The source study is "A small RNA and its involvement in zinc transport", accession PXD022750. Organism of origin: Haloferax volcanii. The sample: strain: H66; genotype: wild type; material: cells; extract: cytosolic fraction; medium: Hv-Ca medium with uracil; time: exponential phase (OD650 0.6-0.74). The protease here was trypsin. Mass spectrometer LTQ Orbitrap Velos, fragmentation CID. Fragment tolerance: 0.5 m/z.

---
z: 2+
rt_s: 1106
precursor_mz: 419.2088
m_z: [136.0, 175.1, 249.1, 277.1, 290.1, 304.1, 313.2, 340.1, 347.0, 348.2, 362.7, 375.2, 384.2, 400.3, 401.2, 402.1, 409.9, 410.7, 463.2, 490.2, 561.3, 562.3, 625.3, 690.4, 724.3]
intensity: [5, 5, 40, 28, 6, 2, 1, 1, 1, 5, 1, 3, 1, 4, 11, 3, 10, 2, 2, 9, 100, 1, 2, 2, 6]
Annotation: 175.1: y1 +R, 304.1: y2 +E, 375.2: y3 +A, 490.2: y4 +D, 561.3: y5 +A, 724.3: y6 +Y, 277.1: b2 +LY, 348.2: b3 +A, 463.2: b4 +D, 249.1: a2, 409.9: p-H2O^2, 136.0: imm. Y, 562.3: y5 isotope
Peptide: LYADAER
Chance of being right: 99%
Other possibilities: nothing close
PTMs: none
Error: +0.3 ppm
Bonds covered: 6 of 6
Measured neutral mass: 836.403 Da